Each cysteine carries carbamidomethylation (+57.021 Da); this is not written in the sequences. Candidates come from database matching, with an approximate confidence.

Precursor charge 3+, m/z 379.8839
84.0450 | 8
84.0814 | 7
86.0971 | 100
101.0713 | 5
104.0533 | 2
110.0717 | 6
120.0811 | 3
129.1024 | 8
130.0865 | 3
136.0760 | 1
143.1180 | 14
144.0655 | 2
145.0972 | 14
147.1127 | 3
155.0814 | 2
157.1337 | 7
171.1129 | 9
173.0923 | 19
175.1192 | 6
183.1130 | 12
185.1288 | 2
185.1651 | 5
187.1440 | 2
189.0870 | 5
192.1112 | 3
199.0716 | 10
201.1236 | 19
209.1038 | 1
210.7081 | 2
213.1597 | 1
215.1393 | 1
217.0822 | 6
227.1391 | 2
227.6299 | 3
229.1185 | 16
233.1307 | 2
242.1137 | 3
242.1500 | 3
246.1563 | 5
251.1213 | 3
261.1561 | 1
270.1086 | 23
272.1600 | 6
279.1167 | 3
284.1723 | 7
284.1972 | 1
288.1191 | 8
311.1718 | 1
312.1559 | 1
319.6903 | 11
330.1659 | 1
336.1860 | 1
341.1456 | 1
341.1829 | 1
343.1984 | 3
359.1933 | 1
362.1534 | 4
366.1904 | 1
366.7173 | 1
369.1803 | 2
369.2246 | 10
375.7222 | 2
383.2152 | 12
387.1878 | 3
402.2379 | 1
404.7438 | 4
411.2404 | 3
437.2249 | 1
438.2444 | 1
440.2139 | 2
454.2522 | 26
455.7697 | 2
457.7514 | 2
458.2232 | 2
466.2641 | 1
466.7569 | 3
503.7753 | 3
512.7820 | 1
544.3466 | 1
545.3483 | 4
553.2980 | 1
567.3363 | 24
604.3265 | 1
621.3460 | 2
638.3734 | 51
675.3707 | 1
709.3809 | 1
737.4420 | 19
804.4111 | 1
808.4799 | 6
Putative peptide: LDTAVALAHAR
Confidence in the match: 99%
Alternatives: none
Elemental formula: C49H84N16O15
Bond coverage: 10 of 10
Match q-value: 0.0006
Cleavage: one end was not made by the enzyme
Residues whose order the peaks leave open: none
Ions assigned: 86.10 -> imm(L/I) | 110.07 -> imm(H) | 143.12 -> internal-AV-CO | 145.10 -> internal-TA-CO | 155.08 -> internal-TA-H2O | 157.13 -> internal-AL-CO | 171.11 -> internal-AV | 173.09 -> internal-TA | 175.12 -> y1 | 185.13 -> internal-AL | 189.09 -> internal-DT-CO | 192.11 -> y3^2 | 199.07 -> internal-DT-H2O | 201.12 -> a2 | 209.10 -> internal-AH | 217.08 -> internal-DT | 227.63 -> y4^2 | 229.12 -> b2 | 242.15 -> internal-AVA | 246.16 -> y2 | 270.11 -> internal-DTA-H2O | 272.16 -> internal-TAV | 284.17 -> y5^2 | 284.20 -> internal-VAL | 288.12 -> internal-DTA | 312.16 -> b3-H2O | 319.69 -> y6^2 | 330.17 -> b3 | 343.20 -> internal-TAVA | 366.19 -> y3-NH3 | 369.22 -> y7^2 | 383.22 -> y3 | 387.19 -> internal-DTAV | 404.74 -> y8^2 | 437.22 -> y4-NH3 | 454.25 -> y4 | 503.78 -> y10-H2O^2 | 512.78 -> y10^2 | 553.30 -> b6-H2O | 567.34 -> y5 | 621.35 -> y6-NH3 | 638.37 -> y6 | 737.44 -> y7 | 808.48 -> y8

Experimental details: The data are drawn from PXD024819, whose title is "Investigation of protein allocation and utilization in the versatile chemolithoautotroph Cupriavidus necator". The biological material was derived from Cupriavidus necator H16. Sample details: strain: H16 (DSM 428); genome: GCA_000009285.2; material: whole cells; setting: chemostat steady state; medium: minimal medium, ammonium limitation (fructose carbon source); dilution rate: 0.20 per hour. Proteins were cut into peptides with trypsin. Data were collected with HCD fragmentation on Q Exactive HF.